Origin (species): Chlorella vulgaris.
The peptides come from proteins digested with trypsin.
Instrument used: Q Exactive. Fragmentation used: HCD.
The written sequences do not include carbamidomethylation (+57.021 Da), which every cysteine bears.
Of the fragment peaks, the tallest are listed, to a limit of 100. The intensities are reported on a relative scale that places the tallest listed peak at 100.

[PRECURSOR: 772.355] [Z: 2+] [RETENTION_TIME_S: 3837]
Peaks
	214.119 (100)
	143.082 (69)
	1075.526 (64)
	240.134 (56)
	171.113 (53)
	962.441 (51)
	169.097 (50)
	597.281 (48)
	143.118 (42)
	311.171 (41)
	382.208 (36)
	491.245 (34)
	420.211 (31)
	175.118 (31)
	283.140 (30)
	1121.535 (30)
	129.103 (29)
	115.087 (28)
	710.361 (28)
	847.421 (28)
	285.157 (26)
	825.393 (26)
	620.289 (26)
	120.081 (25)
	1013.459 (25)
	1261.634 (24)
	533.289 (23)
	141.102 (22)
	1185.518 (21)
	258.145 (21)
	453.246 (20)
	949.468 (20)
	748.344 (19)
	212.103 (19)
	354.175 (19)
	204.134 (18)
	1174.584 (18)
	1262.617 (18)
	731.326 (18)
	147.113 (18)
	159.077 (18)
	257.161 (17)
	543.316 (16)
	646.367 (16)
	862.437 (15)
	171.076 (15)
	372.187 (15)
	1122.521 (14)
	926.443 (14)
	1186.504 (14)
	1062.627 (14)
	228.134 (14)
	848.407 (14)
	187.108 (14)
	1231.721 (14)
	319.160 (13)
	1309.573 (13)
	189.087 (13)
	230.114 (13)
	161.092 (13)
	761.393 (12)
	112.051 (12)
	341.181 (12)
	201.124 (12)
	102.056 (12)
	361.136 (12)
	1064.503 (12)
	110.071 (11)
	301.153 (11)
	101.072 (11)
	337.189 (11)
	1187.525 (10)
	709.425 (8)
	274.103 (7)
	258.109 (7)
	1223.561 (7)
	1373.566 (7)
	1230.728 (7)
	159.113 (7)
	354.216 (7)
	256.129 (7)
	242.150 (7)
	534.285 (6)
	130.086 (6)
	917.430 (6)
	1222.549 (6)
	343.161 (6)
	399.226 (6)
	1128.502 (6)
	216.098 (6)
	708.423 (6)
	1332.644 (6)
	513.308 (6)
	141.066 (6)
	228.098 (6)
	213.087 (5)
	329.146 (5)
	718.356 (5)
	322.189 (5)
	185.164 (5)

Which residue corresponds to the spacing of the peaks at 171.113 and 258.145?
The distance between the peaks is 87.032, which fits the residue mass of serine (S), 87.032.

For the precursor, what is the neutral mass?
1542.695 Da, which is the difference m/z − 1.00728 multiplied by 2.

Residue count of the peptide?
It has 15 residues.

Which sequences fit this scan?
VASTGDSTDIGAM(ox)FR, 0.99

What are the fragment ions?
- y1 +R, 175.118
- y2 +F, 322.189
- y5 +GAM(ox), 597.281
- y6 +I, 710.361
- y7 +D, 825.393
- y8 +T, 926.443
- y9 +S, 1013.459
- y10 +D, 1128.502
- y11 +G, 1185.518
- b2 +VA, 171.113
- b3 +S, 258.145
- y6-CH4SO, 646.367
- y7-CH4SO, 761.393
- y8-CH4SO, 862.437
- y9-CH4SO, 949.468
- y10-CH4SO, 1064.503
- b3-H2O, 240.134
- b4-H2O, 341.181
- a2, 143.118
- int. IGA, 242.150
- int. TGD, 274.103
- int. STGD, 361.136
- F immonium, 120.081

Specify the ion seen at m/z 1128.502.
The peak at m/z 1128.502 is assigned to y10, which represents the last 10 residues (DSTDIGAMFR), charge 1+.

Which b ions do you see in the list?
b2 and b3.

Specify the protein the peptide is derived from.
Rhodanese domain-containing protein (D9Q98_007962, A0A9D4THV5), residues 39 to 53.